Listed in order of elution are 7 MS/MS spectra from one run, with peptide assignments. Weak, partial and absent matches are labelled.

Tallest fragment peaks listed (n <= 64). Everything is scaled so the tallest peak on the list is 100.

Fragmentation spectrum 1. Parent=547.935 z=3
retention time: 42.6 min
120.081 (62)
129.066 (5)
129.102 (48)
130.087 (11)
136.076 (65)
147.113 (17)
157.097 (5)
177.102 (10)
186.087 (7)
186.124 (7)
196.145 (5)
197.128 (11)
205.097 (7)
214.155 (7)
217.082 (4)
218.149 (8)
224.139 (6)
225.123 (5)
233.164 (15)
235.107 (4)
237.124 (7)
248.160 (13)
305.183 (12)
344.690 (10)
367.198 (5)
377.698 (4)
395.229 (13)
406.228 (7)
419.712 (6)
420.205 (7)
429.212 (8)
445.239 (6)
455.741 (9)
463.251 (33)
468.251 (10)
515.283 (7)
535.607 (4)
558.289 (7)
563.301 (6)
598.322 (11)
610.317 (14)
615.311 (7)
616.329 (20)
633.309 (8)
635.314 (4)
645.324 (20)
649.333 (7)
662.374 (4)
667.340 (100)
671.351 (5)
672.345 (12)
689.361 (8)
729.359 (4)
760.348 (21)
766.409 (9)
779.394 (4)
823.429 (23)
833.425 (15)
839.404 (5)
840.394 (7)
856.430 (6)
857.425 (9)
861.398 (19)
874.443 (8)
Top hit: SGKLETYTDSYFTK at M+2 (high, 99%)
What each peak is:
mz,ion
147.11,y_1
248.16,y_2
395.23,y_3
558.29,y_4
645.32,y_5
760.35,y_6
861.40,y_7
515.28,b_5
616.33,b_6
779.39,b_7
129.10,y_1-H2O
130.09,y_1-NH3
598.32,b_6-H2O
120.08,imm F
136.08,imm Y

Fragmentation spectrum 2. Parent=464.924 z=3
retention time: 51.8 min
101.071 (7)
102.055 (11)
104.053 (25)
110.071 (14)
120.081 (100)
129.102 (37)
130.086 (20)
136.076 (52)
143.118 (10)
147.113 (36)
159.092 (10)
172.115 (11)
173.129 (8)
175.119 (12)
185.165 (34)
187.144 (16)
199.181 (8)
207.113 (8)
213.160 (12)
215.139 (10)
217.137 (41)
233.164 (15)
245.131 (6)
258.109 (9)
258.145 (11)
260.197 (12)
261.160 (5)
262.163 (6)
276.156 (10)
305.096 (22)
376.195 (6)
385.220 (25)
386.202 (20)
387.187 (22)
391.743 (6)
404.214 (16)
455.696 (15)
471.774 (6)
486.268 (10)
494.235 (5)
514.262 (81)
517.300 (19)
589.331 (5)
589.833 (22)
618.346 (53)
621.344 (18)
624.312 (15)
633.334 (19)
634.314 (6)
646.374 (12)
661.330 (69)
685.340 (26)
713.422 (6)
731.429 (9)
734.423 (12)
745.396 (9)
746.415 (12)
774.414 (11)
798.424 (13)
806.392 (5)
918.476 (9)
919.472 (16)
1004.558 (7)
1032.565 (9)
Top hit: RLDEFLTIQEK at M+1 (high, 99%)
What each peak is:
mz,ion
147.11,y_1
276.16,y_2
404.21,y_3
517.30,y_4
618.35,y_5
731.43,y_6
385.22,b_3
514.26,b_4
661.33,b_5
774.41,b_6
129.10,y_1-H2O
130.09,y_1-NH3
258.15,y_2-H2O
386.20,y_3-H2O
387.19,y_3-NH3
713.42,y_6-H2O
486.27,b_8-NH3++
633.33,a_5
746.42,a_6
187.14,int. LT-CO
215.14,int. LT
233.16,int. FL-CO
258.11,int. QE
261.16,int. FL
101.07,imm Q
102.06,imm E
120.08,imm F

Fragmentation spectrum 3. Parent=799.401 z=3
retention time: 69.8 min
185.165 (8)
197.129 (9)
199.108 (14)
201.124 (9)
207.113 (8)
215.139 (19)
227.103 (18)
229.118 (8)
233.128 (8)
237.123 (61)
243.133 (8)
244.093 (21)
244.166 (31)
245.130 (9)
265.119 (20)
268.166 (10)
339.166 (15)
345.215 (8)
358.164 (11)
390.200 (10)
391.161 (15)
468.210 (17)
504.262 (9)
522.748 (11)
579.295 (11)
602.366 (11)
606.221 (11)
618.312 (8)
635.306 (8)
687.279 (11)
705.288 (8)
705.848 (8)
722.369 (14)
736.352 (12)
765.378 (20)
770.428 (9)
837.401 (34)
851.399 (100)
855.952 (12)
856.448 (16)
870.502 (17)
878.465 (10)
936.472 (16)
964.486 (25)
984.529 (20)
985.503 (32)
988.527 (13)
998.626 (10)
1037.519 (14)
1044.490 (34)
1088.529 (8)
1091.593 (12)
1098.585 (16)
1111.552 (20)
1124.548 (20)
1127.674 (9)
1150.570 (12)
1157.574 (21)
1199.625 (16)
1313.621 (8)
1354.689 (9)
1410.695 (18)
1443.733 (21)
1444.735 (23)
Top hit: SAYNHNIPFILSTVTTMDIEK at M+2 (high, 99%)
What each peak is:
mz,ion
504.26,y_4
635.31,y_5
736.35,y_6
837.40,y_7
936.47,y_8
1037.52,y_9
1124.55,y_10
687.28,b_6
1044.49,b_9
522.75,b_9++
1157.57,b_10
579.30,b_10++

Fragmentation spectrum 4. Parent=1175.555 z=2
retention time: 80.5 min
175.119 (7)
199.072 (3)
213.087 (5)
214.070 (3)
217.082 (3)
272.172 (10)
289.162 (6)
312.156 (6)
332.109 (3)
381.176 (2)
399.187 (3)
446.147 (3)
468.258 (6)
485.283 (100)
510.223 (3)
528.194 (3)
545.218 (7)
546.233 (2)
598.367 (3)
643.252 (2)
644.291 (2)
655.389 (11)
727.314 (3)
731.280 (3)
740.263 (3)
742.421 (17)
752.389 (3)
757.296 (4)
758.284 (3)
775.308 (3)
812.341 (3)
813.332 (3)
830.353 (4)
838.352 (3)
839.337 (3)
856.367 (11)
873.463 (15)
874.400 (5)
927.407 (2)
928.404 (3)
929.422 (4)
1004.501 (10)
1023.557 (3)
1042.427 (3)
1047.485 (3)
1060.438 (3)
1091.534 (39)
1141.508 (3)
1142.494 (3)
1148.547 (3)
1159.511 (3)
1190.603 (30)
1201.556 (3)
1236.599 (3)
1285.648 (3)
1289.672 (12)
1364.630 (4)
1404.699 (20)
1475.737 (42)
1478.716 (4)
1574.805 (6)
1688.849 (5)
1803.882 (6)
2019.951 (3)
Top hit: ETVSEDNVADVVSMMSGIPVNR at M+1 (high, 99%)
What each peak is:
mz,ion
175.12,y_1
289.16,y_2
485.28,y_4
598.37,y_5
655.39,y_6
742.42,y_7
873.46,y_8
1004.50,y_9
1091.53,y_10
1190.60,y_11
1289.67,y_12
1404.70,y_13
1475.74,y_14
1574.81,y_15
1688.85,y_16
1803.88,y_17
2019.95,y_19
775.31,b_7
1060.44,b_10
1159.51,b_11
468.26,y_4-NH3
213.09,b_2-H2O
312.16,b_3-H2O
399.19,b_4-H2O
643.25,b_6-H2O
757.30,b_7-H2O
758.28,b_7-NH3
856.37,b_8-H2O
927.41,b_9-H2O
1042.43,b_10-H2O
1141.51,b_11-H2O
1142.49,b_11-NH3
199.07,int. SE-H2O
217.08,int. SE
332.11,int. SED
928.40,b_9-H2O isotope

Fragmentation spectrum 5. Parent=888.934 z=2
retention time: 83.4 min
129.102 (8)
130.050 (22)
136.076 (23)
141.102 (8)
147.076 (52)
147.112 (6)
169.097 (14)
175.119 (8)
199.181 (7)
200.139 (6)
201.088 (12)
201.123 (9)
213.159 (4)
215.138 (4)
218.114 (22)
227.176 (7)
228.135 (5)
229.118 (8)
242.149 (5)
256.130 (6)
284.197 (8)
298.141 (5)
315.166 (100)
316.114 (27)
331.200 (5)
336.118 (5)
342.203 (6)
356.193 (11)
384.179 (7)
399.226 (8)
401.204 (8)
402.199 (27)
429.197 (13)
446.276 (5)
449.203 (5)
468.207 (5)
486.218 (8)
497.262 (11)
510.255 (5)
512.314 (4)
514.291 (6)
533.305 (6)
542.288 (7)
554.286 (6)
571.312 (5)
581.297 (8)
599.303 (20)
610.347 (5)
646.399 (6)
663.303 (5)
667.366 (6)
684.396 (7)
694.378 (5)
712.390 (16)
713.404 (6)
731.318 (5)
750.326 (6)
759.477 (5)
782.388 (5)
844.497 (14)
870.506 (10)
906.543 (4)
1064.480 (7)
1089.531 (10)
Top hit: AEDLLGILGYDVDSPAQ at M+1 (high, 99%)
What each peak is:
mz,ion
147.08,y_1
218.11,y_2
315.17,y_3
402.20,y_4
731.32,y_7
1064.48,y_10
201.09,b_2
316.11,b_3
429.20,b_4
542.29,b_5
599.30,b_6
712.39,b_7
130.05,y_1-NH3
298.14,y_3-NH3
581.30,b_6-H2O
694.38,b_7-H2O
401.20,a_4
514.29,a_5
571.31,a_6
684.40,a_7
141.10,int. PA-CO
169.10,int. PA
199.18,int. LL-CO
201.12,int. DL-CO
227.18,int. LL
229.12,int. DL
256.13,int. SPA
284.20,int. LLG
336.12,int. GYD
342.20,int. DLL
399.23,int. DLLG
449.20,int. LGYD
136.08,imm Y

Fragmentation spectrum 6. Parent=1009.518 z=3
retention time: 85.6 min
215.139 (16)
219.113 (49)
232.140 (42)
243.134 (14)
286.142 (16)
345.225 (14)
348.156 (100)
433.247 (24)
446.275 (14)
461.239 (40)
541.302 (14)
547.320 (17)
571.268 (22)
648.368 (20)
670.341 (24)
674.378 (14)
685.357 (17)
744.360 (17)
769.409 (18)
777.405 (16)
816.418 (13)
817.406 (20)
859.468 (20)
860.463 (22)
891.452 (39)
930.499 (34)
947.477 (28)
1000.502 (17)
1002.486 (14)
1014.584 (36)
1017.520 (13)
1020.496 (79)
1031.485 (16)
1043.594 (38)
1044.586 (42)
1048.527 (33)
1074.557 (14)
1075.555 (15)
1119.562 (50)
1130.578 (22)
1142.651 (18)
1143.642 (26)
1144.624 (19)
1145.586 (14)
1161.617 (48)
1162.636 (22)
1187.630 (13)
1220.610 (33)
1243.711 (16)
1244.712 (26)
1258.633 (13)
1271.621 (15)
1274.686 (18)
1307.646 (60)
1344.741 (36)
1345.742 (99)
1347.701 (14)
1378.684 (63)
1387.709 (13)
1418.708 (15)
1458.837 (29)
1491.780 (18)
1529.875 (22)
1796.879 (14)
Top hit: FAEIPSDTVAVVTGFIASTVENETTTLGR at M+1 (high, 99%)
What each peak is:
mz,ion
232.14,y_2
345.23,y_3
446.28,y_4
547.32,y_5
648.37,y_6
777.41,y_7
891.45,y_8
1020.50,y_9
1119.56,y_10
1220.61,y_11
1307.65,y_12
1378.68,y_13
1491.78,y_14
219.11,b_2
348.16,b_3
461.24,b_4
1130.58,b_11
1387.71,b_14
1002.49,y_9-H2O
1074.56,y_21-NH3++
433.25,a_4
215.14,int. TL
243.13,int. EI

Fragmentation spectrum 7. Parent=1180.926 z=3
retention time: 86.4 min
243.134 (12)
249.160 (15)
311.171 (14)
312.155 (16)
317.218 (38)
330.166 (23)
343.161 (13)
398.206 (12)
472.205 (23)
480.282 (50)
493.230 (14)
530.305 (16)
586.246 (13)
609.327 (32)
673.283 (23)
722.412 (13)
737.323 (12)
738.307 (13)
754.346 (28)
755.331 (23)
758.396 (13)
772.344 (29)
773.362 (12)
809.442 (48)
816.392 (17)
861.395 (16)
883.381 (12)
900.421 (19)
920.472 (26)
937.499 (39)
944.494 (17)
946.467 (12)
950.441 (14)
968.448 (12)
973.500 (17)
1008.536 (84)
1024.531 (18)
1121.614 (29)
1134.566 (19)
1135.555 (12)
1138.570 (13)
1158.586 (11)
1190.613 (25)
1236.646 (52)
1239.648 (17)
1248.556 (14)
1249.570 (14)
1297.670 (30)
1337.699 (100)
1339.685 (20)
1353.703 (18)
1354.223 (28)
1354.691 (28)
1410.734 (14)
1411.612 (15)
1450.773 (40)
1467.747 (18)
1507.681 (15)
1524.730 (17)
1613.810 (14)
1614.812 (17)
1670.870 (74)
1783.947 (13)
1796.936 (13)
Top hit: ELSYNNLLDVDAAVN(+0.98)LMLEFKNDEPTFAILK (very low, 30%); ELSYNNLLDVDAAVNLMLEFKN(+0.98)DEPTFAILK (very low, 5%)
The fragments leave the site open.
What each peak is, assuming the first:
mz,ion
1190.61,y_21++
1297.67,y_23++
1354.22,y_24++
1410.73,y_25++
1467.75,y_26++
243.13,b_2
330.17,b_3
493.23,b_4
312.16,b_3-H2O
816.39,b_7-H2O

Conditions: Sample from Maribacter sp. MAR_2009_72. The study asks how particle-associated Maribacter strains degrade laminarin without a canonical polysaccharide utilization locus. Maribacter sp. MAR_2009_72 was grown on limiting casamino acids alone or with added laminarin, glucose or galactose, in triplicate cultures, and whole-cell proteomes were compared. Experimental condition: strain: MAR_2009_72 (DSM 29384); material: cells; medium: HaHa_100V with 0.3 g/L casamino acids; treatment: galactose; dose: 2 g/L; time: harvest at OD600 0.25. Digest: trypsin. Instrument: Q Exactive HF, HCD.